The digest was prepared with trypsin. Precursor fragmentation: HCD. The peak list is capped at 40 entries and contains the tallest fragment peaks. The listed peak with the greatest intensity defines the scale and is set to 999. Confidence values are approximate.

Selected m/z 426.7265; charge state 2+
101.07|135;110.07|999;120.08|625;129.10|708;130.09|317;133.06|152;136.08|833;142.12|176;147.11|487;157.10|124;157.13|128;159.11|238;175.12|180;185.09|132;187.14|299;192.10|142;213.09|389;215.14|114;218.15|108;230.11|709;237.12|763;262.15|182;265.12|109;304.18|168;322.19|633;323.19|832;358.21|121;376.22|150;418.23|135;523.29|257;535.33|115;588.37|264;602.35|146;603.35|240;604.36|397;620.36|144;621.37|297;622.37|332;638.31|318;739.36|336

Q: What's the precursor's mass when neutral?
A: Applying (m/z − 1.00728) × 2 yields 851.438 Da.

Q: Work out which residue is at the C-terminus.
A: Lysine (K).

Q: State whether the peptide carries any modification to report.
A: Modifications to report: none.

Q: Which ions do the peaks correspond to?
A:
| m/z | ion |
|---|---|
| 147.11 | y1 |
| 218.15 | y2 |
| 376.22 | y4 |
| 523.29 | y5 |
| 262.15 | y5(2+) |
| 638.31 | y6 |
| 739.36 | y7 |
| 215.14 | b2 |
| 129.10 | y1-H2O |
| 130.09 | y1-NH3 |
| 358.21 | y4-H2O |
| 187.14 | a2 |
| 230.11 | GTA internal |
| 120.08 | imm. F |

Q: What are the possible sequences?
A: LTDFGTAK, very high, 99%

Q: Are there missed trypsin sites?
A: None present.

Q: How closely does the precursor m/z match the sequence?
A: The m/z should be 426.7267 in theory, so the error is -0.5 ppm.

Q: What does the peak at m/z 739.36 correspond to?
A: The ion y7 accounts for m/z 739.36: the last 7 residues (TDFGTAK), charge 1+.

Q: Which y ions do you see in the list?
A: y1, y2, y4, y5, y6 and y7.